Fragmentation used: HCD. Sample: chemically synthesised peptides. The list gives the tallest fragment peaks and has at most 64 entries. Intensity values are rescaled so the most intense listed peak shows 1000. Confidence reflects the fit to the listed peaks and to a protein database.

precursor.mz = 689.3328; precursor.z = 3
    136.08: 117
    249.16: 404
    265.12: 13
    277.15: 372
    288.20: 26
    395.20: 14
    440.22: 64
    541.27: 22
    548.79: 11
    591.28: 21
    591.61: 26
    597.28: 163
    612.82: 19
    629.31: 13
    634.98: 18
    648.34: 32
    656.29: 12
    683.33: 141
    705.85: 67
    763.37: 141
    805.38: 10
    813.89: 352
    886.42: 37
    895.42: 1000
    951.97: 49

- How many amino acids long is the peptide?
  A total of 17 residues.

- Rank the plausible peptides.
  YLYTDDAQQTEAHLEIR
Assignment confidence: firm, 99%

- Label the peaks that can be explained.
  Imm-Y = 136.08, a2 = 249.16, int YT = 265.12, b2 = 277.15, y2 = 288.20, b3 = 440.22, b4 = 541.27, y9^2 = 548.79, y15^3 = 597.28, y10^2 = 612.82, y16^3 = 634.98, y11^2 = 648.34, b5 = 656.29, parent-H2O^3 = 683.33, y12^2 = 705.85, y13^2 = 763.37, y14-NH3^2 = 805.38, y14^2 = 813.89, y15-H2O^2 = 886.42, y15^2 = 895.42, y16^2 = 951.97